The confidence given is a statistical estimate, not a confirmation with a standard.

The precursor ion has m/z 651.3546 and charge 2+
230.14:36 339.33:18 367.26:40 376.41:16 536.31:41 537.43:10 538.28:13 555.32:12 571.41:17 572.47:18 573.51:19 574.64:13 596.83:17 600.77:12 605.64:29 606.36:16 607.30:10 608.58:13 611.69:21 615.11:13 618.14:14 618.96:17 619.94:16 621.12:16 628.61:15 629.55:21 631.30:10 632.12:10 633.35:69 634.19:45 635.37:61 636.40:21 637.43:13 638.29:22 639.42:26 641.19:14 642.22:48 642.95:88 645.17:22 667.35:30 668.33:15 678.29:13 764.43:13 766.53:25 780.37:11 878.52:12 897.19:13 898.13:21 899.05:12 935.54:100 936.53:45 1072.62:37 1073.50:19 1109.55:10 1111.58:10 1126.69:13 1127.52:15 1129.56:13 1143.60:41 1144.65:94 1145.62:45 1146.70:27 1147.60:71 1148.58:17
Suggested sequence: [+229.1629]-HGNEVC[+57.0215]K[+229.1629]
How sure: near certain
Modifications: a TMT 6/10/11-plex tag on the N-terminus, carbamidomethylation on C6 and a TMT 6/10/11-plex tag on K7
Molecular formula: C49[13C]8H94N14[15N]2O16S
Calculated monoisotopic mass: 1300.6964 Da
Bond coverage: 6 of 6
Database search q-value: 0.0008
Source protein: Arf-GAP domain and FG repeat-containing protein 1 (AGFG1, P52594)
Organism: Homo sapiens
Precursor neutral mass: 1300.695 Da
Assigned peaks:
y6: 935.54
y3: 635.37
parent-H2O++: 642.22
y6 isotope: 936.53
y2: 536.31
b1: 367.26
b4: 667.35
b5: 766.53
y3 isotope: 636.40
a1: 339.33
y1: 376.41
b4 isotope: 668.33
y4: 764.43
b3: 538.28
y5: 878.52
y2 isotope: 537.43

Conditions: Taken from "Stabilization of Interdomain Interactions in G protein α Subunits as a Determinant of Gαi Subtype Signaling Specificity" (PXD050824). Sample species: Homo sapiens. Enzyme used for proteolysis: trypsin. MS2 spectra: CID, acquired on Orbitrap Fusion. Fragment masses are of low resolution, good to about 0.5 m/z.